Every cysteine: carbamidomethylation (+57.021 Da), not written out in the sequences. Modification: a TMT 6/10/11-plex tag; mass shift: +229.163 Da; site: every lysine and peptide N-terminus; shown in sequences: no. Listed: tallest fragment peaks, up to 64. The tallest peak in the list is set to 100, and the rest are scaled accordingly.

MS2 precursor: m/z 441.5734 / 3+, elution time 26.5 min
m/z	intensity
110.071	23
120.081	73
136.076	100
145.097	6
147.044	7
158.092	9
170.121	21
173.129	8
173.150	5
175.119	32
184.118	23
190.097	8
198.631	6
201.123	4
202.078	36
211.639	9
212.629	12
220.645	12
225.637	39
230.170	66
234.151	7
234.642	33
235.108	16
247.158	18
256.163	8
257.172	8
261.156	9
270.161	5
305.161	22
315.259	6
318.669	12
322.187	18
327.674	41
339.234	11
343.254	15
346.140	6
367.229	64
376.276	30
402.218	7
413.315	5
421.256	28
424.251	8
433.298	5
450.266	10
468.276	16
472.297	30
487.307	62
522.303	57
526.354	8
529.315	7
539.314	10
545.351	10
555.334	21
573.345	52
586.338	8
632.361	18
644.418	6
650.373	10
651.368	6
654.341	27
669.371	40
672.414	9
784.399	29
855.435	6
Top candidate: HTADFTVFR - firm, 99%
Elemental formula: C58[13C]4H92N15[15N]O16 | Calculated monoisotopic mass: 1321.6982 Da | Mass error: +0.1 ppm | Explained intensity: 54% | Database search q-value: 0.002 | Neutral mass: 1321.698 Da | Order taken from the database: none
Peak identities: {"120.081": "Imm-F", "230.170": "whole tag", "367.229": "b1+", "522.303": "y4+", "327.674": "b4++", "669.371": "y5+", "225.637": "b2-H2O++", "234.642": "b2++", "175.119": "y1+", "784.399": "y6+", "421.256": "y3+", "654.341": "b4+", "110.071": "Imm-H", "184.118": "b1++", "305.161": "y2-NH3+", "322.187": "y2+", "468.276": "b2+", "318.669": "b4-H2O++", "339.234": "a1+", "450.266": "b2-H2O+", "539.314": "b3+", "261.156": "b3-H2O++", "158.092": "y1-NH3+", "173.129": "internal TV-CO", "855.435": "y7+", "270.161": "b3++", "201.123": "internal TV"}

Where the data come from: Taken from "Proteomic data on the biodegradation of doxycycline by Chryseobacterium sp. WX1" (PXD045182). Sample from Chryseobacterium sp. P567. Proteolysis: trypsin. Run on Orbitrap Exploris 480, fragmented with HCD.